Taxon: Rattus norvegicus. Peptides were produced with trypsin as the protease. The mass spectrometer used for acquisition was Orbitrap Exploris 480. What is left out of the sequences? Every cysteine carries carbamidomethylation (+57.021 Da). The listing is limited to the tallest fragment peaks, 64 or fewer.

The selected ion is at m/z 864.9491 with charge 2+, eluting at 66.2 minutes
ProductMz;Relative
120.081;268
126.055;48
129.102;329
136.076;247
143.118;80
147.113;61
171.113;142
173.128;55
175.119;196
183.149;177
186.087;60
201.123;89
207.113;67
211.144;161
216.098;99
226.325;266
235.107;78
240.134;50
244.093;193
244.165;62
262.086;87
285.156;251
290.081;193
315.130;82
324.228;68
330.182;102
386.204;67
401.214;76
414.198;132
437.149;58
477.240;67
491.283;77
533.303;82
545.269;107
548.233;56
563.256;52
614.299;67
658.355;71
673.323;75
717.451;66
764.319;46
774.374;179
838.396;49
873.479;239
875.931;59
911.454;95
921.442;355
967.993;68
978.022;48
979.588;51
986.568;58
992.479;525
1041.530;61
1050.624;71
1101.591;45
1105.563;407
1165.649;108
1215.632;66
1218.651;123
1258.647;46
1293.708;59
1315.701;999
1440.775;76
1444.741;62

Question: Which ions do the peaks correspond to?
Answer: 120.081 Imm-F, 143.118 a2, 171.113 b2, 175.119 y1, 183.149 int PI-CO, 186.087 int AN, 211.144 int PI, 216.098 int NE-CO, 244.093 int NE, 285.156 b3, 315.130 int ANE, 324.228 int PIL, 386.204 a4, 401.214 y3, 414.198 b4, 545.269 y5, 658.355 y12²⁺, 673.323 y6, 774.374 y7, 921.442 y8, 992.479 y9, 1105.563 y10, 1218.651 y11, 1315.701 y12, 1444.741 y13

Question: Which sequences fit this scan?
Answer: VANEPILAFTQGSPER
Confidence: secure
Apparently also in the isolation window: CEFQDAYVLLSEKK (2+), giving 147.113 y1, 290.081 b2, 437.149 b3, 491.283 y4, 717.451 y6, 979.588 y8, 1050.624 y9, 1165.649 y10, 1293.708 y11, 1440.775 y12